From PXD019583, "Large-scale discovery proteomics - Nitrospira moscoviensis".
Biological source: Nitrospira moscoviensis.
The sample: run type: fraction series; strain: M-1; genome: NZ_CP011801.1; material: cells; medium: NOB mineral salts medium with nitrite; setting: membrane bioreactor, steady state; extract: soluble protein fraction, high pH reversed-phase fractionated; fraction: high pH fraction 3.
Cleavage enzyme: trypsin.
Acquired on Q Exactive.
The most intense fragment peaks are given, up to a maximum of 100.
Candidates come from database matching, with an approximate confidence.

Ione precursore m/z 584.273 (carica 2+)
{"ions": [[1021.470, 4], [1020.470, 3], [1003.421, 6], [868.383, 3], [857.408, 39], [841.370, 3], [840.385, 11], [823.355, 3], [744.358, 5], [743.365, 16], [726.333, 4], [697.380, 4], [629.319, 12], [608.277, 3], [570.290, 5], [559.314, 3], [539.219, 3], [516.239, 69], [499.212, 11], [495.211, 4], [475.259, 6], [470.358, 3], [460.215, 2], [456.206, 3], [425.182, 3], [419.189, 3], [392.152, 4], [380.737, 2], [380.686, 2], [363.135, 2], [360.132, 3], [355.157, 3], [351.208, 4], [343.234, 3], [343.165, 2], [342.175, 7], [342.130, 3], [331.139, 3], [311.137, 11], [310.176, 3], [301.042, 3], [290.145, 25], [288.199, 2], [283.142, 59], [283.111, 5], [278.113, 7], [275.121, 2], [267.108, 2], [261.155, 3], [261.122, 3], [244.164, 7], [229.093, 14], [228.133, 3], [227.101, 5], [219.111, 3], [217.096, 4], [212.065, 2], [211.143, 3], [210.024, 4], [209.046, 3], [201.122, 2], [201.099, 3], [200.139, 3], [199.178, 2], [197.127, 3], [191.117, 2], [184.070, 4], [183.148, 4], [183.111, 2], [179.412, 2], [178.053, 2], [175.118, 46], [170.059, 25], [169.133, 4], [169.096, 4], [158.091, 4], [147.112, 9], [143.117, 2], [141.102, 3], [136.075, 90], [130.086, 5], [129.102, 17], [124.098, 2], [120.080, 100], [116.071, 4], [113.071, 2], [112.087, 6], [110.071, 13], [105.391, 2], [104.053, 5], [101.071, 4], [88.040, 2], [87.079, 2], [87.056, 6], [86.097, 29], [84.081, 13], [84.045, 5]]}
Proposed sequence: FYNNLPEDR
Confidence in the match: 99%
PTMs: none; Theoretical neutral mass: 1166.5356 Da; Cleavages seen: 8 of 8; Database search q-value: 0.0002; Organism: Nitrospira moscoviensis; Measured neutral mass: 1166.531 Da
Peak labels:
175.118 → y1
290.145 → y2
419.189 → y3
516.239 → y4
629.319 → y5
743.365 → y6
857.408 → y7
1020.470 → y8
311.137 → b2
425.182 → b3
539.219 → b4
158.091 → y1-NH3
499.212 → y4-NH3
726.333 → y6-NH3
840.385 → y7-NH3
283.142 → a2
183.148 → internal LP-CO
200.139 → internal NL-CO
201.099 → internal NN-CO
211.143 → internal LP
227.101 → internal PE
228.133 → internal NL
229.093 → internal NN
278.113 → internal YN
342.130 → internal PED
342.175 → internal NNL
392.152 → internal YNN
84.045 → Imm-E-H2O
86.097 → Imm-L/I
87.056 → Imm-N
88.040 → Imm-D
112.087 → Imm-R-NH3
120.080 → Imm-F
136.075 → Imm-Y